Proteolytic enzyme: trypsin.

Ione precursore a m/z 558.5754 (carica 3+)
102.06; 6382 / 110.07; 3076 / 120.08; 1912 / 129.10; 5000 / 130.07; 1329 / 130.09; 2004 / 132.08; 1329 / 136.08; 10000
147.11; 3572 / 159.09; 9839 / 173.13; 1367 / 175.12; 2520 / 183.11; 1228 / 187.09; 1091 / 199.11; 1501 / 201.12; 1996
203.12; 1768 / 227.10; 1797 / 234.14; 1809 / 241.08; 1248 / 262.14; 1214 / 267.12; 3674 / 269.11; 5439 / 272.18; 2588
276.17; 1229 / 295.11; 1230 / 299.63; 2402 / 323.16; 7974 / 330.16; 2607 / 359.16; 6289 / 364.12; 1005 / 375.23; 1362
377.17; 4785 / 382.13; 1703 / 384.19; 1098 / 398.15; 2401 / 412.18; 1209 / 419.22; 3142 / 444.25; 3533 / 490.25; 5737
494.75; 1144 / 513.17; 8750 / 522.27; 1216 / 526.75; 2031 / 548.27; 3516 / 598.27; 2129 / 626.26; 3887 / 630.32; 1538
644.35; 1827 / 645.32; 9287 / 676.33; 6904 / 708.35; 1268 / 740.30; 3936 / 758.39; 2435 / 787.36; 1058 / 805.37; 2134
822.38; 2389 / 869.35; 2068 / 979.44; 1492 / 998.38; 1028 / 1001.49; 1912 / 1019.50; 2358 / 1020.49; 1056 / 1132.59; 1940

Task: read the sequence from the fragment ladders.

In neutral form, the 3+ precursor at m/z 558.5754 has a mass of 1672.704 Da.

The y series goes from the C-terminus, and its starting value is water plus a proton (19.018):
y1 147.11: +128.09 = K
y2 262.14: +115.03 = D
y3 377.17: +115.03 = a mass that would fit D
y4 490.25: +113.08 = L/I
y5 676.33: +186.08 = W
y6 805.37: +129.04 = E
Remaining mass between the last y ion and MH+: 868.34 = an unread stretch

In the b series, reading runs from the N-terminus and begins at a proton (1.007):
b2 269.11: +268.10 = a gap that may be H + M (this step gives no order)
b3 398.15: +129.04 = E
b4 513.17: +115.02 = D
b5 626.26: +113.09 = L/I
b6 740.30: +114.04 = N
b7 869.35: +129.05 = E
b8 998.38: +129.03 = E

So far the sequence reads <gap 268.10>EDLNEEWL<gap 115.03>DK, with masses in place of the unread parts. L stands for leucine or isoleucine, which have the same mass.

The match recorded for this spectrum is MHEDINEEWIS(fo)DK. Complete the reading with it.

- MH: calculated 268.099, observed 268.10
- S(fo): calculated 115.027, observed 115.03
Calculated mass 1672.704 Da; observed 1672.704 Da.

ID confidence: highly likely, 90%
Ions assigned:
147.11: y1 +K
262.14: y2 +D
377.17: y3 +S(fo)
490.25: y4 +I
676.33: y5 +W
805.37: y6 +E
269.11: b2 +MH
398.15: b3 +E
513.17: b4 +D
626.26: b5 +I
740.30: b6 +N
869.35: b7 +E
998.38: b8 +E
129.10: y1-H2O
130.09: y1-NH3
359.16: y3-H2O
330.16: y5-NH3²⁺
787.36: y6-H2O
598.27: a5
364.12: int. HED-H2O
382.13: int. HED
102.06: E immonium
110.07: H immonium
159.09: W immonium